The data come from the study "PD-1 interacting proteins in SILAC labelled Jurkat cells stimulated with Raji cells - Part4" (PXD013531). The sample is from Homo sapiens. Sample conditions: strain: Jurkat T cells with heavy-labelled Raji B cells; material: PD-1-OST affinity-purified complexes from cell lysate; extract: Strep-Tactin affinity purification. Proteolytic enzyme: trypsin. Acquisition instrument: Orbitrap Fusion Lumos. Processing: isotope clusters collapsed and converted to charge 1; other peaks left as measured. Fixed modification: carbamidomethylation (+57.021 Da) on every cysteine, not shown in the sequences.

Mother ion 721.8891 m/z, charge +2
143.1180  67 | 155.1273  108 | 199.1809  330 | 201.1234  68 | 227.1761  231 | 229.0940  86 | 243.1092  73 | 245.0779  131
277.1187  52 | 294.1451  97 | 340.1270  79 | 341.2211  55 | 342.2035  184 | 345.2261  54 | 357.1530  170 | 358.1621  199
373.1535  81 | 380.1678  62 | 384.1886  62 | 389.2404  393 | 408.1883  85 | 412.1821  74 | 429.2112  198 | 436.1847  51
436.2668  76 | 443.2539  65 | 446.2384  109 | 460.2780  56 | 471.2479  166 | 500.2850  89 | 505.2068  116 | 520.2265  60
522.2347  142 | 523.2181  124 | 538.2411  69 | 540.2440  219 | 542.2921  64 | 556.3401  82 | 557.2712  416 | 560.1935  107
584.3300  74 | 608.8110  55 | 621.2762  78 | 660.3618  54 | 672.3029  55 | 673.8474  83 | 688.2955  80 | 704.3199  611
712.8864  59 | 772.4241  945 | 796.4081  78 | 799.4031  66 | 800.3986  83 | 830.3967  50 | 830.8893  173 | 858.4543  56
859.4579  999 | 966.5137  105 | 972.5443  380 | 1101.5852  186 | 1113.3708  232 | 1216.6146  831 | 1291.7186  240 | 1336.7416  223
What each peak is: 155.1273 [y1] | 389.2404 [y3] | 460.2780 [y4] | 772.4241 [y7] | 859.4579 [y8] | 972.5443 [y9] | 1101.5852 [y10] | 1216.6146 [y11] | 608.8110 [y11²⁺] | 227.1761 [b2] | 342.2035 [b3] | 471.2479 [b4] | 584.3300 [b5] | 443.2539 [y4-NH3] | 542.2921 [y10-H2O²⁺] | 199.1809 [a2] | 556.3401 [a5] | 712.8864 [prec-H2O²⁺] | 201.1234 [int LS] | 245.0779 [int DE] | 358.1621 [int LDE] | 384.1886 [int PNTA]
Putative peptide: LLDELSPNTAPHK(+8) [0.99]
Modified residues: a heavy SILAC label on K13; Molecular formula: C57[13C]6H103N15[15N]2O21; Share of listed intensity explained: 53%; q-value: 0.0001; From protein: Ferrochelatase, mitochondrial (FECH, P22830); Position in protein: 146-158; Organism: Homo sapiens; Precursor neutral mass: 1441.764 Da